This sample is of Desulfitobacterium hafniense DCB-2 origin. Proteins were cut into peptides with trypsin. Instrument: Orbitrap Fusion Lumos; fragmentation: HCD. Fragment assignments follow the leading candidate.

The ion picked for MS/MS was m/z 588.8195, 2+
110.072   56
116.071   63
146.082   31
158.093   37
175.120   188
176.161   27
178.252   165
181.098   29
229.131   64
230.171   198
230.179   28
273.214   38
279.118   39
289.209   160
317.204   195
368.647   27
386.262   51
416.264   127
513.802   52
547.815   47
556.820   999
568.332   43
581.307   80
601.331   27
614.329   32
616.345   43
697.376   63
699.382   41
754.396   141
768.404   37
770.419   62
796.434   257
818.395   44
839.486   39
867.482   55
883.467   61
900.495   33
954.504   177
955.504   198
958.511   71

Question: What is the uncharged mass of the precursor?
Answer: 1175.624 Da, i.e. (m/z − 1.00728) × 2.

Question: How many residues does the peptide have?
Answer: It has 9 residues.

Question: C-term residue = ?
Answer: Arginine (R)

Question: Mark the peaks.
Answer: y1-NH3 158.093; y1 175.120; y2-NH3 229.131; cleaved tag 230.171; a1 289.209; b1 317.204; a2 386.262; y4 416.264; p-CH4SO 2+ 556.820; b4-CH4SO 568.332; y6 616.345; b5-CH4SO 697.376; y7-CH4SO 699.382; b6-CH4SO 754.396; y8-CH4SO 796.434; b6 818.395; b7-CH4SO 867.482

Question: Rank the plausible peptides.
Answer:
1. [+229.1629]-SPM[+15.9949]AEGLAR | 99%

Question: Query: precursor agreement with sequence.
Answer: Expected m/z 588.8159; deviation +6.2 ppm.

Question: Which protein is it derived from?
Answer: Protein tyrosine phosphatase (Dhaf_4829, B8FZ72), residues 14 to 22.

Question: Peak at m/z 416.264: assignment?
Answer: m/z 416.264 is y4: the last 4 residues (GLAR), charge 1+.